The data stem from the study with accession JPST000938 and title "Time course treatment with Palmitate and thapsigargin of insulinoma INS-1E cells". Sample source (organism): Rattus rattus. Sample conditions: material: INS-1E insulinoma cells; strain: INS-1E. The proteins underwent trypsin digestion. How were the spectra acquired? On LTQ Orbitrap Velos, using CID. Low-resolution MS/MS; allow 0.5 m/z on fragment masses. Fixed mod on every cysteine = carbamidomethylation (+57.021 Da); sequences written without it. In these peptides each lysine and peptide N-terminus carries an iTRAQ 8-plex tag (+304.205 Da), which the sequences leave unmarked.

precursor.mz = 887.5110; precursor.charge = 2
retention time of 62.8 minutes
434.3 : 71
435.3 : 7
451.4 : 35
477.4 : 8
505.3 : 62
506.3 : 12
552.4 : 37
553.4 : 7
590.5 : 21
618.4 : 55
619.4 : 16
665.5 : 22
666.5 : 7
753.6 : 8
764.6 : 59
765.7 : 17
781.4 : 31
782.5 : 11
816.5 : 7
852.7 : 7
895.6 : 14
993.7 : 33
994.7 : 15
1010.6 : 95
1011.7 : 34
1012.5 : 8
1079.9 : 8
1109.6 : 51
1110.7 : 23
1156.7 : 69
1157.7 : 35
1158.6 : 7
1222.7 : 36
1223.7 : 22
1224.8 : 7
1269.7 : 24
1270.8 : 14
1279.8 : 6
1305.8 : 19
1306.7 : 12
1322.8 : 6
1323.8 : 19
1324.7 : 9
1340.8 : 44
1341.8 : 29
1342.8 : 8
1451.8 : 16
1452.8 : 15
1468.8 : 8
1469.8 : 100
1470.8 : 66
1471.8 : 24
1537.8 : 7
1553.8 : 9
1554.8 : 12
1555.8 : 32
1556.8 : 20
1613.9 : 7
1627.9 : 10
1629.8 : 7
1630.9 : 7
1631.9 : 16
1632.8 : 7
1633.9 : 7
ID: EAIYNDVLTK (99%)
Modified residues: only the fixed ones
Molecular formula: C66[13C]14H132N18[15N]2O24
Monoisotopic mass: 1773.0134 Da
Mass error: -3.3 ppm
Matched intensity: 72%
Cleavages seen: 9 of 9
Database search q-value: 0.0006
Protein match: Transcriptional regulator ATRX (Atrx, A0A8I6GFB1)
Residues: 2367-2376
Residues whose order the peaks leave open: none
Ion assignments: 451.4 is y(1), 552.4 is y(2), 665.5 is y(3), 764.6 is y(4), 993.7 is y(6), 1156.7 is y(7), 1269.7 is y(8), 1340.8 is y(9), 434.3 is b(1), 505.3 is b(2), 618.4 is b(3), 781.4 is b(4), 895.6 is b(5), 1010.6 is b(6), 1109.6 is b(7), 1222.7 is b(8), 1323.8 is b(9), 1322.8 is y(9)-18, 1305.8 is b(9)-18, 477.4 is a(2), 590.5 is a(3), 753.6 is a(4), 435.3 is b(1) iso1, 506.3 is b(2) iso1, 553.4 is y(2) iso1, 619.4 is b(3) iso1, 666.5 is y(3) iso1, 765.7 is y(4) iso1, 782.5 is b(4) iso1, 994.7 is y(6) iso1, 1011.7 is b(6) iso1, 1110.7 is b(7) iso1, 1157.7 is y(7) iso1, 1223.7 is b(8) iso1, 1270.8 is y(8) iso1, 1306.7 is b(9)-18 iso1, 1324.7 is b(9) iso1, 1341.8 is y(9) iso1